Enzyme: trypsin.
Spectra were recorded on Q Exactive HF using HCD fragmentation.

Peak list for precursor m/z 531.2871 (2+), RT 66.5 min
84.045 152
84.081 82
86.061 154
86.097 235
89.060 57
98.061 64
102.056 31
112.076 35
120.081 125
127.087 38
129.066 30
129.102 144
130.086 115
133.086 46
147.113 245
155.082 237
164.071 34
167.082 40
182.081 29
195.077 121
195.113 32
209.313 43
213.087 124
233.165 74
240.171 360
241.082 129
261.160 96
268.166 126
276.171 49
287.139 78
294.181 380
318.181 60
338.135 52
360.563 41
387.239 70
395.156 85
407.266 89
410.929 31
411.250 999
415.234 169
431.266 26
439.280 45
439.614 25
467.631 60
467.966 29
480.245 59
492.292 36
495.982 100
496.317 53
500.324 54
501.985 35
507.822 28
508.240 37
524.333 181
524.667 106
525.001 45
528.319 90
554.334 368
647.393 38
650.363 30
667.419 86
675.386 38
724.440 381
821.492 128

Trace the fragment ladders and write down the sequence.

The precursor ion (m/z 531.2871, charge 2+) has a neutral mass of 1060.560 Da.

y ions, from the C-terminus, starting at water plus a proton (19.018):
y1 147.113: +128.095 = K
y2 294.181: +147.068 = F
y3 407.266: +113.085 = L/I
y4 554.334: +147.068 = F
y5 667.419: +113.085 = L/I
y6 724.440: +57.021 = G
y7 821.492: +97.052 = P
Subtracting the last y ion from MH+: 240.07 = an unresolved gap

b series (read from the N-terminus; start 1.007, a proton):
b(n) 241.082: +240.075 = an unresolved gap
b(n) 338.135: +97.053 = P
b(n) 395.156: +57.021 = G
b(n) 508.240: +113.084 = L/I

So far the sequence reads [gap 240.075]PGLFLFK, with masses in place of the unread parts. Each L may be isoleucine.

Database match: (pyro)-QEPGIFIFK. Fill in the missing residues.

(pyro)-QE weighs 240.075, for the gap of 240.075.
Total: 1060.559 Da calculated, 1060.560 Da from the precursor.

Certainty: 0.99
Fragment ions: {"411.250": "y7^2+", "724.440": "y6", "294.181": "y2", "554.334": "y4", "147.113": "y1", "155.082": "internal PG", "86.097": "imm. L/I", "415.234": "internal PGIF", "84.045": "a1", "129.102": "y1-18", "241.082": "b2", "821.492": "y7", "268.166": "internal PGI", "120.081": "imm. F", "213.087": "a2", "130.086": "y1-17", "261.160": "internal IF", "528.319": "internal PGIFI", "407.266": "y3", "667.419": "y5", "395.156": "b4", "84.081": "imm. K-17", "233.165": "internal IF-28", "318.181": "internal GIF", "480.245": "a5", "338.135": "b3", "276.171": "y2-18", "675.386": "internal PGIFIF", "127.087": "internal PG-28", "508.240": "b5", "102.056": "imm. E", "431.266": "internal GIFI"}